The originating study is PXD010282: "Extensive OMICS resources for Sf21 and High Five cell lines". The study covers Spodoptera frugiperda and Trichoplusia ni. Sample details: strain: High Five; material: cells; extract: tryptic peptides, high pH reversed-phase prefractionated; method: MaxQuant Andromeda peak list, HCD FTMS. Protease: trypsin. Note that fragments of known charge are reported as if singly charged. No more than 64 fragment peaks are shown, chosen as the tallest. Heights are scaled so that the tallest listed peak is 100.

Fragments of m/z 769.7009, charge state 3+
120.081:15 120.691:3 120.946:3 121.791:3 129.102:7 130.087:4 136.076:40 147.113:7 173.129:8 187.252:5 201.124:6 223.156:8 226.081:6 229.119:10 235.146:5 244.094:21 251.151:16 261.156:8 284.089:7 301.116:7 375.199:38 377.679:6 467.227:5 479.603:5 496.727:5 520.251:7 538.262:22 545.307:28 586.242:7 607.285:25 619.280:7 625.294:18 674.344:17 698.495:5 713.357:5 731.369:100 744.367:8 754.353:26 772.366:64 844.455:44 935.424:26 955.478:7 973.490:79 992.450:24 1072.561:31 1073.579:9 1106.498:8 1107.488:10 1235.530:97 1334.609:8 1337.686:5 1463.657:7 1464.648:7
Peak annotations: 147.113 -> y1 +K, 261.156 -> y2 +N, 375.199 -> y3 +N, 545.307 -> y5 +GI, 674.344 -> y6 +E, 731.369 -> y7 +G, 844.455 -> y8 +L, 973.490 -> y9 +E, 1072.561 -> y10 +V, 251.151 -> b2 +HI, 467.227 -> b4 +DT, 538.262 -> b5 +A, 625.294 -> b6 +S, 772.366 -> b7 +F, 935.424 -> b8 +Y, 992.450 -> b9 +G, 496.727 -> b9++, 1106.498 -> b10 +N, 1235.530 -> b11 +E, 1334.609 -> b12 +V, 1463.657 -> b13 +E, 129.102 -> y1-H2O, 130.087 -> y1-NH3, 713.357 -> y7-H2O, 955.478 -> y9-H2O, 520.251 -> b5-H2O, 607.285 -> b6-H2O, 754.353 -> b7-H2O, 377.679 -> b7-H2O++, 223.156 -> a2, 744.367 -> a7, 201.124 -> int. ID-CO, 226.081 -> int. NE-H2O, 229.119 -> int. ID, 244.094 -> int. NE, 301.116 -> int. GNE, 120.081 -> Imm-F, 136.076 -> Imm-Y
Putative peptide: HIDTASFYGNEVELGEGINNK 99%
Formula: C100H151N27O36
Theoretical neutral mass: 2306.0815 Da
Bond coverage: 17 of 20
From protein: Aldo-keto reductase AKR2E4-like (LOC113502911, A0A7E5WIE6)
Taxon: Trichoplusia ni
Residues the ladder does not order: H1-I2, D3-T4, G17-I18